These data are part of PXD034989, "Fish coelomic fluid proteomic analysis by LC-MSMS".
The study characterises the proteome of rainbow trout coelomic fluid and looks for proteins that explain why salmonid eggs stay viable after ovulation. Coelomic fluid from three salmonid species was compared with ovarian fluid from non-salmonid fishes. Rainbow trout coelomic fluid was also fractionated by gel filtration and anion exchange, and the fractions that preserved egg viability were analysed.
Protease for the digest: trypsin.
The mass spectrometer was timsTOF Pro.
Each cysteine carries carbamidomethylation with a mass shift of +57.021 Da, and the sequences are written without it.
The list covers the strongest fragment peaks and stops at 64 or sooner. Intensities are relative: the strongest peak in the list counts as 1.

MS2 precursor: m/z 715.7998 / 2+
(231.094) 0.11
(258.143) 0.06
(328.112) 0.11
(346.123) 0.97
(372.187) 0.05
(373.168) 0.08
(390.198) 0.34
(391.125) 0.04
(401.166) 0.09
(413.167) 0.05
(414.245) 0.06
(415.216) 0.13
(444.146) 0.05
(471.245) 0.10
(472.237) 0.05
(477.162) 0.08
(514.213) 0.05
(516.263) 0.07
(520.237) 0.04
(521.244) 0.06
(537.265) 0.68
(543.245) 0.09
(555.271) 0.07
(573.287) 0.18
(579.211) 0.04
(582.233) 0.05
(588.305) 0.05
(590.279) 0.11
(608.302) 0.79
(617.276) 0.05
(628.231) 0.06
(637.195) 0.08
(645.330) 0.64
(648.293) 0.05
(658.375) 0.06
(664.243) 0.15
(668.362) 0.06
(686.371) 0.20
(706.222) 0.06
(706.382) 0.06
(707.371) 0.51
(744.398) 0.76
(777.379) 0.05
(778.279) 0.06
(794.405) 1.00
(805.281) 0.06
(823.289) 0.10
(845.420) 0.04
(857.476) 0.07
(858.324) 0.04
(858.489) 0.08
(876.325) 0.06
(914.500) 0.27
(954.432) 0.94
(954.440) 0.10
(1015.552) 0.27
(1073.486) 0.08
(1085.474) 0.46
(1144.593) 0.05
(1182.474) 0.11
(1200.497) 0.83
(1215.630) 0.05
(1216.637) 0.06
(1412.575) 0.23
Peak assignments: y3 +NEK = 390.198, y4 +F = 537.265, y5 +A = 608.302, y6 +V = 707.371, y7 +S = 794.405, y8 +C = 954.432, y9 +M = 1085.474, y9^2 = 543.245, y10 +D = 1200.497, b2 +TE = 231.094, b3 +D = 346.123, b4 +M = 477.162, b5 +C = 637.195, b7 +SV = 823.289, y2-H2O = 258.143, y3-H2O = 372.187, y3-NH3 = 373.168, y4-NH3 = 520.237, y7-NH3 = 777.379, b3-H2O = 328.112, b6-H2O = 706.222, b7-H2O = 805.281, b8-H2O = 876.325
Match: TEDMCSVAFNEK
Confidence: firm
Other possibilities: -
Molecular formula: C58H91N15O23S2; Share of listed intensity explained: 61%; Cleavages seen: 8 of 11; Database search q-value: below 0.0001; Protein: Venom factor isoform X1 (LOC106592053, A0ABM3DZ83); Residues: 972-983; Residues whose order the peaks leave open: T1-E2, N10-K12